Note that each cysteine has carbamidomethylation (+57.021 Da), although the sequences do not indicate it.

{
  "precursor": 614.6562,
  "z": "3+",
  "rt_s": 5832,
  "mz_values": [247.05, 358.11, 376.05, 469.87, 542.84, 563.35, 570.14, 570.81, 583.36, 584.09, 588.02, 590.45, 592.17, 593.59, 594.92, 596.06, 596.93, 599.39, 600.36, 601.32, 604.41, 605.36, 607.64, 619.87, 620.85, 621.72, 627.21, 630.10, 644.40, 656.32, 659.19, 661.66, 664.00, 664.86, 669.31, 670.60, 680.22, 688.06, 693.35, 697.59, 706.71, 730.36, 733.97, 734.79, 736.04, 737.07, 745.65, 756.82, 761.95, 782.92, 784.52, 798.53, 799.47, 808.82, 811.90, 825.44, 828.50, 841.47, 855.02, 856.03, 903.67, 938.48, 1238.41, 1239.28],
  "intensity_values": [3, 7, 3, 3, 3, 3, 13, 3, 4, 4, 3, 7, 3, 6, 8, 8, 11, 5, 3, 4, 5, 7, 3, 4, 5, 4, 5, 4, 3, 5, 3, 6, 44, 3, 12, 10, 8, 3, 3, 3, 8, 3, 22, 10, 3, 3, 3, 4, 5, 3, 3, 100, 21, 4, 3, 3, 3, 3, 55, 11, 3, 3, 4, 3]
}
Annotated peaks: 247.05 [y2 +LD] | 376.05 [y3 +E] | 604.41 [y5 +VE] | 828.50 [y14^2] | 583.36 [b6] | 825.44 [b8 +EL] | 938.48 [b9 +L] | 469.87 [b9^2] | 619.87 [b11^2 +YH] | 669.31 [b12^2 +V] | 733.97 [b13^2 +E] | 798.53 [b14^2 +E] | 855.02 [b15^2 +L]
Best candidate: ADIALVELLYHVEELD
Assignment confidence: 99%
Modified residues: none
Elemental formula: C84H132N18O28
Error: +0.5 ppm
Explained intensity: 42%
Cleavage: one end was not made by the enzyme

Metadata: Sample details: material: liver. Digestion was done with trypsin. Peptide fragmentation: CID. Fragment masses are of low resolution, good to about 0.5 m/z.